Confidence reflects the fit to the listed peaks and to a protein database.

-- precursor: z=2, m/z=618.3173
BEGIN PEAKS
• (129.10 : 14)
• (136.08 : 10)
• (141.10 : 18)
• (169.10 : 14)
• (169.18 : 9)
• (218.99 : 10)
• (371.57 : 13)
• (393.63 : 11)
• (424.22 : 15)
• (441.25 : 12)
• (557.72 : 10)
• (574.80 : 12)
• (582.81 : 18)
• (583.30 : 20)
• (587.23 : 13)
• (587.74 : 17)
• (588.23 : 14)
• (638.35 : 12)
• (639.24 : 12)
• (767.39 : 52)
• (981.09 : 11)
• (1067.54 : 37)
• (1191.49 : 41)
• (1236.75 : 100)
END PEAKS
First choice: APSNVEASVAYK
Confidence: 0.90
Modifications: none
Molecular formula: C54H86N14O19
Calculated mass: 1234.6194 Da
Error: +0.6 ppm
Explained intensity: 36%
Protein match: Protein crossbronx homolog (LOC113501198, A0A7E5WCD7)
Protein positions: 138-149
Taxon: Trichoplusia ni
Marked peaks: 638.35 y6, 767.39 y7, 1067.54 y10, 582.81 y11^2+, 169.10 b2, 129.10 y1-H2O, 141.10 a2, 136.08 imm Y

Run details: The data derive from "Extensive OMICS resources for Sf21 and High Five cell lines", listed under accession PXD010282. Organisms in this study: Spodoptera frugiperda and Trichoplusia ni. Conditions of this sample: strain: High Five; material: cells; extract: tryptic peptides, high pH reversed-phase prefractionated; method: MaxQuant Andromeda peak list, HCD FTMS. The proteins were cleaved with trypsin. Where isotope peaks gave a fragment's charge, it was converted to its singly charged m/z.